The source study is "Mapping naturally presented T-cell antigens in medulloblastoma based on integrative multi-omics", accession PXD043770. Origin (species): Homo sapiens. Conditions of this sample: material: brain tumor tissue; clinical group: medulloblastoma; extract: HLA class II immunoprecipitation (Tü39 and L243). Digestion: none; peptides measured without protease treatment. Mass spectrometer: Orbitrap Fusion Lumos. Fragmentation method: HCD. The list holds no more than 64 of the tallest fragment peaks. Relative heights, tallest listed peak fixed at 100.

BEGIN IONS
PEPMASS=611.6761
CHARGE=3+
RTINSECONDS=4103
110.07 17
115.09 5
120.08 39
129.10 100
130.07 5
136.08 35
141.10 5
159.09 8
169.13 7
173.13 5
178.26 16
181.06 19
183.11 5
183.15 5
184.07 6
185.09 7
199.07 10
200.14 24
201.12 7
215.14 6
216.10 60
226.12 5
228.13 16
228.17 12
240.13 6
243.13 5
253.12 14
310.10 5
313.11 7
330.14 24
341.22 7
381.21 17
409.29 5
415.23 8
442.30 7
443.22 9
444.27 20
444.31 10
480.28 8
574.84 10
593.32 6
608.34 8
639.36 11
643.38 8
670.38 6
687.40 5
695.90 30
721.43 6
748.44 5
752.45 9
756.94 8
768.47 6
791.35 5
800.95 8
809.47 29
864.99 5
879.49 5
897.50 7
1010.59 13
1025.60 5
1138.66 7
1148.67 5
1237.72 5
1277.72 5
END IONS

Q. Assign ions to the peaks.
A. y2+ +FS = 253.12; y3+ +K = 381.21; y4+ +V = 480.28; y5+ +Q = 608.34; y6+ +L = 721.43; y10+ = 1148.67; y10++ = 574.84; y11+ +E = 1277.72; y11++ = 639.36; y12++ +L = 695.90; y13++ +I = 752.45; y14++ +N = 809.47; b2+ +SQ = 216.10; b3+ +N = 330.14; b4+ +I = 443.22; y14-NH3++ = 800.95; y15-NH3++ = 864.99; b2-NH3+ = 199.07; b3-NH3+ = 313.11; a4+ = 415.23; NI-CO internal = 200.14; LE-CO internal = 215.14; NI internal = 228.13; VK internal = 228.17; LE internal = 243.13; NIL internal = 341.22; immonium F = 120.08

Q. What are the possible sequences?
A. SQNILEGEKLLQVKFS
Probability: 99%